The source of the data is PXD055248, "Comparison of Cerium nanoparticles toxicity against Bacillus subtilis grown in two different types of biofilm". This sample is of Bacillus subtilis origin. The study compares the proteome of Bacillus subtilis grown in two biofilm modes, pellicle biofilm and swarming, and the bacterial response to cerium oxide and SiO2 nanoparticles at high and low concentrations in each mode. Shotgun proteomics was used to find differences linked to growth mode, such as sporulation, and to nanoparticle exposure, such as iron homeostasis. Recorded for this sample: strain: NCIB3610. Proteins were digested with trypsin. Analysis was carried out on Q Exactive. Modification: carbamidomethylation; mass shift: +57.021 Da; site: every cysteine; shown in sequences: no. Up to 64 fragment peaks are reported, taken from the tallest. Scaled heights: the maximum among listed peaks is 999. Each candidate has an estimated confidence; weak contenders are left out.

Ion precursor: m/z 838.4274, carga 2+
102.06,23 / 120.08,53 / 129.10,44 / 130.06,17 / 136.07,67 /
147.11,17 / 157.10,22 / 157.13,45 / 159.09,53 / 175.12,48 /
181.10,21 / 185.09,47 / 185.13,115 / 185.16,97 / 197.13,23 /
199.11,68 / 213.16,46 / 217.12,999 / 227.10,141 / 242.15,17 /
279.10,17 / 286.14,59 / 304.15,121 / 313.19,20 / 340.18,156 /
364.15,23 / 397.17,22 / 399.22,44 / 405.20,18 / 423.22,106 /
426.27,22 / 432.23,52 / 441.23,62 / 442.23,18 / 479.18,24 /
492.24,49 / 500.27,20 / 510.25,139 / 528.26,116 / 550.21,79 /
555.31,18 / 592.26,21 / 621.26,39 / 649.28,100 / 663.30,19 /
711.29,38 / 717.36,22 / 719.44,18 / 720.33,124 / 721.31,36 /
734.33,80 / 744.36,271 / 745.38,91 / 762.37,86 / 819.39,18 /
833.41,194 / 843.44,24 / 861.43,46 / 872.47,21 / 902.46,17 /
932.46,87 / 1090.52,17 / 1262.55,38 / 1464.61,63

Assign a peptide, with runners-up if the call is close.
ALVDYEAAVPEITSPT (secure, 98%)

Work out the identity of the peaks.
217.12 y2+
304.15 y3+
405.20 y4+
744.36 y7+
843.44 y8+
185.13 b2+
399.22 b4+
762.37 b7+
833.41 b8+
932.46 b9+
102.06 y1-H2O+
199.11 y2-H2O+
286.14 y3-H2O+
500.27 y5-H2O+
157.13 a2+
157.10 int SP-CO
185.09 int SP
185.16 int LV-CO
197.13 int VP
213.16 int LV
227.10 int PE
242.15 int AAV
279.10 int DY
340.18 int PEI
364.15 int YEA
441.23 int PEIT
479.18 int DYEA
528.26 int PEITS
136.07 imm Y

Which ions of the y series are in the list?
y2, y3, y4, y7 and y8.

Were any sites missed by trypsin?
None present.

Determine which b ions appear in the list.
b2, b4, b7, b8 and b9.

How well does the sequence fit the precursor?
Theory gives m/z 838.4249; the error is then +3.0 ppm.